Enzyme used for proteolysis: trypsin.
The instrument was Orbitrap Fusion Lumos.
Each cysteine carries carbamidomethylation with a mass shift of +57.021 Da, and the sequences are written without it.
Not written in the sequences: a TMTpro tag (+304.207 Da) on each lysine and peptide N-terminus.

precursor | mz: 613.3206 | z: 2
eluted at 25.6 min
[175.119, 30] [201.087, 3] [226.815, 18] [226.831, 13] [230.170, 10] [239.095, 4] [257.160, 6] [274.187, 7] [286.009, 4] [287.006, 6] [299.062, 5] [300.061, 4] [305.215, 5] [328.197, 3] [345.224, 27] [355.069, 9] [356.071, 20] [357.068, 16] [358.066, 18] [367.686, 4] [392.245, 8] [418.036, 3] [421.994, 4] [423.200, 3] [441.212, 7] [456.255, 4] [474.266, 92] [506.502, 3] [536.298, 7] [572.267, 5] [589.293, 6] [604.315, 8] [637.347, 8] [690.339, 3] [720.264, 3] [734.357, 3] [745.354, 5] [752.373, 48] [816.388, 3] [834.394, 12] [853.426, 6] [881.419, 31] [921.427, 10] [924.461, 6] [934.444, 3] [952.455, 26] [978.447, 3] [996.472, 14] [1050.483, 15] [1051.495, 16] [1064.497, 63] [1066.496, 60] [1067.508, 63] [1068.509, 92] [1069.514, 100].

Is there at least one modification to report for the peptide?
Yes, specifically deamidation on Q6.

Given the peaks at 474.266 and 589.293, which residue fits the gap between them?
The spacing of 115.027 matches aspartate (D), whose residue mass is 115.027.

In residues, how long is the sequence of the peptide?
Length: 9 residues.

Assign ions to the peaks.
y1+ at 175.119 | y2+ at 274.187 | y3+ at 345.224 | y4+ at 474.266 | y5+ at 589.293 | y6+ at 690.339 | y8+ at 834.394 | b1+ at 392.245 | b3+ at 536.298 | b4+ at 637.347 | b5+ at 752.373 | b6+ at 881.419 | b7+ at 952.455 | y2-NH3+ at 257.160 | y3-NH3+ at 328.197 | y4-H2O+ at 456.255 | y5-NH3+ at 572.267 | y8-H2O+ at 816.388 | b5-H2O+ at 734.357 | b7-H2O+ at 934.444 | a6+ at 853.426 | a7+ at 924.461 | prec-H2O++ at 604.315 | cleaved tag at 305.215

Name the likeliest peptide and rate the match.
{"SGSTDQ(deam)AVR": "confident, 99%"}

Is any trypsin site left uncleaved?
No missed cleavages.

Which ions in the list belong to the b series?
b1, b3, b4, b5, b6 and b7.

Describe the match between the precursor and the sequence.
Calculation gives m/z 613.3208, hence an error of -0.4 ppm.

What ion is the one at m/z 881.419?
The ion b6+ accounts for m/z 881.419: the first 6 residues (SGSTDQ), charge 1+.